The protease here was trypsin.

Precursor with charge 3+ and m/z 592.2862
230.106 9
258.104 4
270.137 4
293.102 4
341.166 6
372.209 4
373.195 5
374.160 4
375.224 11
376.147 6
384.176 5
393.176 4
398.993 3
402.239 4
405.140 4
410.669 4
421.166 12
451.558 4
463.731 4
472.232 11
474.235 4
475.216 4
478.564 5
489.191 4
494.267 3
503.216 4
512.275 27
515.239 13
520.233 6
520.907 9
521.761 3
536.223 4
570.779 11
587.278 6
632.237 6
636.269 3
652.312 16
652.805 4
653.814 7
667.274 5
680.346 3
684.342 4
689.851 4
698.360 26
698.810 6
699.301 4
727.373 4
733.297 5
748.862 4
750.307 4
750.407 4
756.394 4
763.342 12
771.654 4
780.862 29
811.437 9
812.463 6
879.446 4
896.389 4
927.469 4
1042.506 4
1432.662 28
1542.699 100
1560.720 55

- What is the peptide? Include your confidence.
  TIQEYVDDIWHLDK
How sure: confident, 99%

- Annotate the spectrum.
  258.104 = QE internal, 341.166 = y5-17(2+), 375.224 = y3, 421.166 = QEY internal, 463.731 = y7(2+), 472.232 = b4, 494.267 = y4-18, 512.275 = y4, 520.233 = QEYV internal, 520.907 = y12(3+), 570.779 = y9(2+), 652.312 = y10(2+), 680.346 = y5-18, 698.360 = y5, 748.862 = b12-17(2+), 780.862 = y12(2+), 811.437 = y6, 1432.662 = y11, 1542.699 = y12-18, 1560.720 = y12